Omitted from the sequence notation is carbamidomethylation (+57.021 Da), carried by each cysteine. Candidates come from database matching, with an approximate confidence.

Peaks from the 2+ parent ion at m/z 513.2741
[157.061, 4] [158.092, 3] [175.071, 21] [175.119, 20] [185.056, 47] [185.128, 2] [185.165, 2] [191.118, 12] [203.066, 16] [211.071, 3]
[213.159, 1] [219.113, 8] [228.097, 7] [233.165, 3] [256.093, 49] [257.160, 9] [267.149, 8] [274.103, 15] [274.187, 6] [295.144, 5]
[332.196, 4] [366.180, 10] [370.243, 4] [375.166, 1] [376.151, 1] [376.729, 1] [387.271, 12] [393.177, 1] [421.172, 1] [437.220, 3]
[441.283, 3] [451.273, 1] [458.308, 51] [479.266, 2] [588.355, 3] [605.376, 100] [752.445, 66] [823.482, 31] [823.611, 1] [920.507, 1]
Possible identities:
#1 DSAFFALVR (99%)
Modified residues: none
Elemental formula: C48H72N12O13
Calculated mass: 1024.5342 Da
Precursor error: -0.5 ppm
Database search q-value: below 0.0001
Observed mass: 1024.534 Da
Stretches of unproven order: D1-S2
Assigned peaks: 158.092 -> y1-NH3, 175.071 -> a2, 175.119 -> y1, 185.056 -> b2-H2O, 185.128 -> internal AL, 185.165 -> internal LV-CO, 191.118 -> internal AF-CO, 203.066 -> b2, 213.159 -> internal LV, 219.113 -> internal AF, 256.093 -> b3-H2O, 257.160 -> y2-NH3, 267.149 -> internal FF-CO, 274.103 -> b3, 274.187 -> y2, 295.144 -> internal FF, 332.196 -> internal FAL, 366.180 -> internal AFF, 370.243 -> y3-NH3, 376.729 -> y6^2, 387.271 -> y3, 393.177 -> a4, 421.172 -> b4, 437.220 -> internal AFFA, 441.283 -> y4-NH3, 458.308 -> y4, 479.266 -> internal FFAL, 588.355 -> y5-NH3, 605.376 -> y5, 752.445 -> y6, 823.482 -> y7

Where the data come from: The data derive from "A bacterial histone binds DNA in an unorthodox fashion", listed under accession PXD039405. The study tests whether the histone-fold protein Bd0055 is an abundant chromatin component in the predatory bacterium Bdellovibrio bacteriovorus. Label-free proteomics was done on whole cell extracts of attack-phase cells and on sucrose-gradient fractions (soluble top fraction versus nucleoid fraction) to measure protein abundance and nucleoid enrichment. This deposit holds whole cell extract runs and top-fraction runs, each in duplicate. The sample: organism: Bdellovibrio bacteriovorus; material: cells; extract: whole cell extract; method: Q Exactive, HCD, 120 min gradient. Proteins were proteolysed with trypsin. Spectra were acquired by HCD fragmentation.